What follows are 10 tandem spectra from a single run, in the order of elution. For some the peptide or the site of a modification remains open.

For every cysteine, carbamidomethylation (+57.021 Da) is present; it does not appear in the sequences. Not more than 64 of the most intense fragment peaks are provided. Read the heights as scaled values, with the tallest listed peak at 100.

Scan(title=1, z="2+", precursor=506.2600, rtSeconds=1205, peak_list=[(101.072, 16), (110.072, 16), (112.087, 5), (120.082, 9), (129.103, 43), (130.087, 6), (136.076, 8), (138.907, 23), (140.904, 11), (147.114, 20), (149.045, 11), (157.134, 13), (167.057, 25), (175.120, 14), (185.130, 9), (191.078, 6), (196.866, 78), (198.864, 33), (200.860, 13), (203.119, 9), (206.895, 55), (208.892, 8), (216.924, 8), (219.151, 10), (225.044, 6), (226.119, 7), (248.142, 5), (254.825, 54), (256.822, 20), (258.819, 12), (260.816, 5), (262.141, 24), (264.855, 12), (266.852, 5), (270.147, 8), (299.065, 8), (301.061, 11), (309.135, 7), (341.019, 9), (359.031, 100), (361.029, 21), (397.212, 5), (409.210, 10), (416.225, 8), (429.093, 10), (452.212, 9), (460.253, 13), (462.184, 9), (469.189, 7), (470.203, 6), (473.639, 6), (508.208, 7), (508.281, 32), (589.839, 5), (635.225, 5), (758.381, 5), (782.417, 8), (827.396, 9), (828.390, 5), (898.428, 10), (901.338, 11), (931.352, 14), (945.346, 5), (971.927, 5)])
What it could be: {"IASNTQYSK": "60%", "anything else": "40%"}
Precursor neutral mass: 1010.505 Da
Fragment matches:
mz,ion
101.072,imm Q
129.103,y1-H2O
130.087,y1-NH3
136.076,imm Y
147.114,y1
157.134,a2
185.130,b2
397.212,y3
827.396,y7
898.428,y8

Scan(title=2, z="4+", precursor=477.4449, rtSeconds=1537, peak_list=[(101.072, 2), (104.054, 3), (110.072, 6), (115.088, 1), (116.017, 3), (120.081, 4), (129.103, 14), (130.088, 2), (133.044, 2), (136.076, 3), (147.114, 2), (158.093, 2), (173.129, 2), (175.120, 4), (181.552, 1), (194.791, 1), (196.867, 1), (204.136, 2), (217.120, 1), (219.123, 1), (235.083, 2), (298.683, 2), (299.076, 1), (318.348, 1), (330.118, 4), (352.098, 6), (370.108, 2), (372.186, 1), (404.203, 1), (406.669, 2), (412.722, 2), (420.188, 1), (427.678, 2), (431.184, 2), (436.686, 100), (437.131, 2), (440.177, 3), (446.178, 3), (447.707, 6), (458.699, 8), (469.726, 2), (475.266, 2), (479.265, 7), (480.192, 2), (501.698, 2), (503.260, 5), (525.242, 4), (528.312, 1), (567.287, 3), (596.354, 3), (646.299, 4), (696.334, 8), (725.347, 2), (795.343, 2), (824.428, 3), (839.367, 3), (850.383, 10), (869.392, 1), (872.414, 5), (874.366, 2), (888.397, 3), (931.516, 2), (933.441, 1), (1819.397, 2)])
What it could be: none found
Precursor neutral mass: 1905.750 Da

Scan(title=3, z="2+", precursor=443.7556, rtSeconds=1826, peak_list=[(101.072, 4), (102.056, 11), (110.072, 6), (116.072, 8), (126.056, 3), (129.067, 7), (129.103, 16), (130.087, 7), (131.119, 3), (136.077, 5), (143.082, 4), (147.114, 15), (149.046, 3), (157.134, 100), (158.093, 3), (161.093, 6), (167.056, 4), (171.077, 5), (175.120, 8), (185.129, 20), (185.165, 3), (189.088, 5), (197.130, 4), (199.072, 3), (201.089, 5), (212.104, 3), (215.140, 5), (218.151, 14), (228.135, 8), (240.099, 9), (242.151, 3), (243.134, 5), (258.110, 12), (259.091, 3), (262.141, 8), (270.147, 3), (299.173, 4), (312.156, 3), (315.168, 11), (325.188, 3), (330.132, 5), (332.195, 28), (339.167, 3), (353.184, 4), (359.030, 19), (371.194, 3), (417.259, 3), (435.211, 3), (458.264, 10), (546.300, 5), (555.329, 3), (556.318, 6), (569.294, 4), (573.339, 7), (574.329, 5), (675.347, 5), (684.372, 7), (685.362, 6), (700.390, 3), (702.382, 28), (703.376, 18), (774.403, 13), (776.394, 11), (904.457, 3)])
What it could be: {"AIEQINAK": "85%", "anything else": "15%"}
Elemental formula: C38H67N11O13; Mass error: +5.3 ppm; Taxon: Candida albicans; Precursor neutral mass: 885.497 Da
Fragment matches:
mz,ion
101.072,imm Q
102.056,imm E
129.103,y1-H2O
130.087,y1-NH3
147.114,y1
157.134,a2
185.129,b2
215.140,internal IE-CO
218.151,y2
228.135,internal IN
240.099,internal EQ-H2O
242.151,internal QI
243.134,internal IE
258.110,internal EQ
299.173,internal INA
315.168,y3-NH3
332.195,y3
353.184,internal IEQ-H2O
371.194,internal IEQ
573.339,y5
684.372,y6-H2O
685.362,y6-NH3
702.382,y6

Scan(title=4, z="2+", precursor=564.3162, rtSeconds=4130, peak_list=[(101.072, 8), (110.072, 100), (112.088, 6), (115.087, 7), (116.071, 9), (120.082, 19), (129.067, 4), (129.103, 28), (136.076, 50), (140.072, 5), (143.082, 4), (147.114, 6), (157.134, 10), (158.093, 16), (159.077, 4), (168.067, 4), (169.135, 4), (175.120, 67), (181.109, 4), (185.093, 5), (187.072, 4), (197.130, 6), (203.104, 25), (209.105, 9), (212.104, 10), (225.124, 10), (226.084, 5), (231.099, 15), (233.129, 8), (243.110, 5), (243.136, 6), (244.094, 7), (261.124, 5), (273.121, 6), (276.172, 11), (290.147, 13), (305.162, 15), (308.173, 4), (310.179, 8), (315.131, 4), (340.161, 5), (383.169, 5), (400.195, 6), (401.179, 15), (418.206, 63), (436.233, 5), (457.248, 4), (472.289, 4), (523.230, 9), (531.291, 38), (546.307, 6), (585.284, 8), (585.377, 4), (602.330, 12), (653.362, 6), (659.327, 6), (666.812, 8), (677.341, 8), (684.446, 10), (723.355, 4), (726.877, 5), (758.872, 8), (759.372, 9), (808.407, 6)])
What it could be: not identified
Precursor neutral mass: 1126.618 Da

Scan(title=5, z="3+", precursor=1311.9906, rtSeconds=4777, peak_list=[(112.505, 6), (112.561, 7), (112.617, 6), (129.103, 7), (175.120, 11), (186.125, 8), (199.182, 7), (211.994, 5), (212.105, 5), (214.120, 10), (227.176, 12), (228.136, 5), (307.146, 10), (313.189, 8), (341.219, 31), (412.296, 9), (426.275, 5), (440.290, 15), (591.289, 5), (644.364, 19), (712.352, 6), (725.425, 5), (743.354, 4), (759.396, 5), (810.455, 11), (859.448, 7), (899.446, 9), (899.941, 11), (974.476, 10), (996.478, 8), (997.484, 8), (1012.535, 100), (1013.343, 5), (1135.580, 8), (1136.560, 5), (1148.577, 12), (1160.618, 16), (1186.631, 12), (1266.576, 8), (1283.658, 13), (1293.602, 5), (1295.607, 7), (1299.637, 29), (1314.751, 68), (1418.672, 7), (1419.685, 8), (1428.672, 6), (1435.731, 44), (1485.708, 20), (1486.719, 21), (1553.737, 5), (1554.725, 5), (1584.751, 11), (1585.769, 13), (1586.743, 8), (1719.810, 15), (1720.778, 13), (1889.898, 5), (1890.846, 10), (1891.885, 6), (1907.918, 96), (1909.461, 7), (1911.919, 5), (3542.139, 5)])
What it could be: unassigned
Precursor neutral mass: 3932.950 Da

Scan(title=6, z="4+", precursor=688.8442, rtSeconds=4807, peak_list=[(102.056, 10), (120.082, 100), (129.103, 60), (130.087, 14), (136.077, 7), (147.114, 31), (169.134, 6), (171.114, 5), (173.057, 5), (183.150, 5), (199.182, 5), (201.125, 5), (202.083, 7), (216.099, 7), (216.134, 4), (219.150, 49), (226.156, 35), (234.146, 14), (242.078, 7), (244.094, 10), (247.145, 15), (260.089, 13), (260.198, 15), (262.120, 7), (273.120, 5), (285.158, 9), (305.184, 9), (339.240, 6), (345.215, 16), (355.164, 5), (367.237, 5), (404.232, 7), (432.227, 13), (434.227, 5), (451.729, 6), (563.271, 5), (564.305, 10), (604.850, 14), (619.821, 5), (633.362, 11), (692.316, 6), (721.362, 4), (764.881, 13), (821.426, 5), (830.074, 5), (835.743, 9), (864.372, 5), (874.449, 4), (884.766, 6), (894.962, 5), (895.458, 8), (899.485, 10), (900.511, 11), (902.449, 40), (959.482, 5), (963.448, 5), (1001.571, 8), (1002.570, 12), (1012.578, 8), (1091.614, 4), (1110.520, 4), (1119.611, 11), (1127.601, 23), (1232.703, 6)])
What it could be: unassigned
Precursor neutral mass: 2751.348 Da

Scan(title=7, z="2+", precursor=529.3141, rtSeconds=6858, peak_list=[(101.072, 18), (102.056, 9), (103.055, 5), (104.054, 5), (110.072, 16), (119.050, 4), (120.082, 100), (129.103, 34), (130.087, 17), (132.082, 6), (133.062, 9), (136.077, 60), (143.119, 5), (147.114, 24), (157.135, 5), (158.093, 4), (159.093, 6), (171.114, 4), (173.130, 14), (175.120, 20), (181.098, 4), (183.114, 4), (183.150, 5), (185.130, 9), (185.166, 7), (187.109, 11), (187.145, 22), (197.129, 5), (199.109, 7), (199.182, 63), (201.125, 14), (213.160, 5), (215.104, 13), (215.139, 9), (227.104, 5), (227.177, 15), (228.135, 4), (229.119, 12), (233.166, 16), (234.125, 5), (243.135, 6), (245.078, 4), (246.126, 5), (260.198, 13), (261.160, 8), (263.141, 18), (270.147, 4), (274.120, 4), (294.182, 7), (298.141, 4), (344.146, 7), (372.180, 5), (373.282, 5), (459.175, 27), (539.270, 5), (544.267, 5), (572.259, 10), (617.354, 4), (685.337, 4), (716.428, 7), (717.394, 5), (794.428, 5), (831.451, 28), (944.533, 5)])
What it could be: {"LIDVEDIIK": "98%"}
Elemental formula: C48H84N10O16; Mass error: +6.6 ppm; Taxon: Candida albicans; Precursor neutral mass: 1056.614 Da
Fragment matches:
mz,ion
102.056,imm E
129.103,y1-H2O
130.087,y1-NH3
147.114,y1
199.182,a2
227.177,b2
260.198,y2
344.146,internal DVE
373.282,y3
459.175,internal DVED
617.354,y5
716.428,y6
831.451,y7
944.533,y8

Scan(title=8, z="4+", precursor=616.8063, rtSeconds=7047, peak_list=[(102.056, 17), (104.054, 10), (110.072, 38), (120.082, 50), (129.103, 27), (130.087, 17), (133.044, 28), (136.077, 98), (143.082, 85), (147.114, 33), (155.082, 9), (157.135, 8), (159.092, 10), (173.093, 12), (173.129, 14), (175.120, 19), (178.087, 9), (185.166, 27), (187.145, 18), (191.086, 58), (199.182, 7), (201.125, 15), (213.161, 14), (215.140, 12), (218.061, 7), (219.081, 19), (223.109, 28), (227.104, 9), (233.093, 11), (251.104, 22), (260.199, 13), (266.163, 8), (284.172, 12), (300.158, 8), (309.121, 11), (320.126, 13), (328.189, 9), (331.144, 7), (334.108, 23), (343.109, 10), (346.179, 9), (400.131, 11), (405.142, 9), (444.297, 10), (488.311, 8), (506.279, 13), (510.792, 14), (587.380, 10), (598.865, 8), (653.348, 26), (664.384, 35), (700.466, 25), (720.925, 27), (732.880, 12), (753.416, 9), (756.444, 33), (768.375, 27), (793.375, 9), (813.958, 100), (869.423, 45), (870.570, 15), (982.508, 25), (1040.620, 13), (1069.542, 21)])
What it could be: not identified
Precursor neutral mass: 2463.196 Da

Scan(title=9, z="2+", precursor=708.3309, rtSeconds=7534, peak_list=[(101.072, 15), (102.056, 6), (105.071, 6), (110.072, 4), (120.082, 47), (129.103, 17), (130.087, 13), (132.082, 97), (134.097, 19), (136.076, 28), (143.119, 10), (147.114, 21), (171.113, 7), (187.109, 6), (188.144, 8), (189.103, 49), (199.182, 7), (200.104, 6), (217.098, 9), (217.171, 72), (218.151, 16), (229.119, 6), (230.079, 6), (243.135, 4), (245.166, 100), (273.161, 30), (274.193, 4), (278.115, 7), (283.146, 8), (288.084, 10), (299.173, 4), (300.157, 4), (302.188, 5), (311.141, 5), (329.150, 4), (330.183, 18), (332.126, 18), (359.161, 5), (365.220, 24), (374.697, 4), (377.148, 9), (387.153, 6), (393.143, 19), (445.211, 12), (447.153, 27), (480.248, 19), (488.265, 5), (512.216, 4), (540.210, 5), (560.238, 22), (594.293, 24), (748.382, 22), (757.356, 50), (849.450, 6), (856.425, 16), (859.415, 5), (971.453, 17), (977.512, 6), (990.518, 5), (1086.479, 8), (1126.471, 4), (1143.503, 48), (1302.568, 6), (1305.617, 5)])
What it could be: no confident match
Precursor neutral mass: 1414.647 Da

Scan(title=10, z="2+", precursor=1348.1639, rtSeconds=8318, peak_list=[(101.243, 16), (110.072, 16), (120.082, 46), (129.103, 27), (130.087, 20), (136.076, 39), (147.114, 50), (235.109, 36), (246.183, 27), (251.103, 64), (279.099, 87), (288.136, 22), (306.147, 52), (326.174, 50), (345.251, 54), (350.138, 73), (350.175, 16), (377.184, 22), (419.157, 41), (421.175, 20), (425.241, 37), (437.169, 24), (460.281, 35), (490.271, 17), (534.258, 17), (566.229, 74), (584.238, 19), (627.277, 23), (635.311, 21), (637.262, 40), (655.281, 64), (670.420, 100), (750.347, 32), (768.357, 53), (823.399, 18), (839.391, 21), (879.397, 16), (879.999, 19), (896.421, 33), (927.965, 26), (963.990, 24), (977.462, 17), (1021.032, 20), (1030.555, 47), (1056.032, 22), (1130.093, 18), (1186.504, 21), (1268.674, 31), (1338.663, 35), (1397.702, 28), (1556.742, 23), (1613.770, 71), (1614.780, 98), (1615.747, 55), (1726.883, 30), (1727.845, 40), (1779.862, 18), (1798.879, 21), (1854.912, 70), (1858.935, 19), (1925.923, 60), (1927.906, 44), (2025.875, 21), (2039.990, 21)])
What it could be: unassigned
Precursor neutral mass: 2694.313 Da
A peptide near this m/z would explain some peaks: DYASFALAGAIGCGATHGAMTPIDVVK (2+, m/z 1347.17): y1 147.114, y2 246.183, b2 279.099, y3 345.251, b4 437.169, b5 584.238, b7 768.357, b8 839.391, b9 896.421, y10 1030.555, y12 1268.674, y16 1613.770, y19 1854.912

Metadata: The sample was taken from Candida albicans. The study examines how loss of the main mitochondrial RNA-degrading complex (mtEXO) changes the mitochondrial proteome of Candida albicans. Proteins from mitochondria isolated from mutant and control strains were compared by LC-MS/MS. Isolated mitochondria; filter-aided sample preparation with trypsin digestion on 30 kDa spin filters; LC-MS/MS on an LTQ Orbitrap Elite. Sample details: material: isolated mitochondria; extract: FASP trypsin digest. Proteolytic enzyme: trypsin. MS instrument: LTQ Orbitrap Elite | fragmentation: HCD.